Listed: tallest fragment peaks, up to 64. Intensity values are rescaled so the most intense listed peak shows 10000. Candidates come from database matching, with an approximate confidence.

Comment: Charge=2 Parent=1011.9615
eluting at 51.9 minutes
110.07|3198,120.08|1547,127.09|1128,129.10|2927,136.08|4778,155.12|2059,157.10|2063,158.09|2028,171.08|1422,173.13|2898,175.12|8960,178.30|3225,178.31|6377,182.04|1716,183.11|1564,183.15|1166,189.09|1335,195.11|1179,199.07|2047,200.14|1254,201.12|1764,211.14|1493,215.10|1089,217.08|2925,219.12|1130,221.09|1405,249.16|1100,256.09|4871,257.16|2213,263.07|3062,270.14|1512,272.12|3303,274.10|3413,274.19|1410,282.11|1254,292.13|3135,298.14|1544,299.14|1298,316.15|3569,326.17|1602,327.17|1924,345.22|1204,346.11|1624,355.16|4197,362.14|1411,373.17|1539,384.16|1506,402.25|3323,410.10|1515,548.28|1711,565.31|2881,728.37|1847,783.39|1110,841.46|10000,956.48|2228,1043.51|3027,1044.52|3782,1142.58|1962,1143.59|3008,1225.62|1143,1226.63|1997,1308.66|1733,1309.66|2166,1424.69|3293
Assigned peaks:
* 175.12 = y1
* 274.19 = y2
* 345.22 = y3
* 402.25 = y4
* 565.31 = y5
* 728.37 = y6
* 841.46 = y7
* 956.48 = y8
* 1043.51 = y9
* 1142.58 = y10
* 157.10 = b2
* 272.12 = b3
* 373.17 = b4
* 158.09 = y1-NH3
* 257.16 = y2-NH3
* 548.28 = y5-NH3
* 1225.62 = y11-CH4SO
* 355.16 = b4-H2O
* 129.10 = a2
* 256.09 = int(GDT-H2O)
* 274.10 = int(GDT)
* 292.13 = int(YGA)
* 298.14 = int(DTV-H2O)
* 316.15 = int(DTV)
* 362.14 = int(VDM[Oxidation])
* 384.16 = int(YYG)
* 410.10 = int(DM[Oxidation]M[Oxidation])
* 136.08 = immonium Y
* 1044.52 = y9 iso1
Possible identities:
* VGDTVDM[Oxidation]M[Oxidation]VSDLYYGAVR, confident, 99%
Modified residues: oxidation on M7 and oxidation on M8
Formula: C86H135N21O31S2
Precursor mass error: +0.5 ppm
Explained intensity: 56%
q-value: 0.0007
Residues whose order the peaks leave open: V1-G2, V5-M8

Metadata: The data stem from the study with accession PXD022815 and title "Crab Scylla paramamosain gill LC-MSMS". In terms of species, the sample is from Scylla paramamosain. The protein sample was treated with trypsin for digestion. The peptide ions were fragmented by HCD; the mass spectrometer was Orbitrap Fusion Lumos.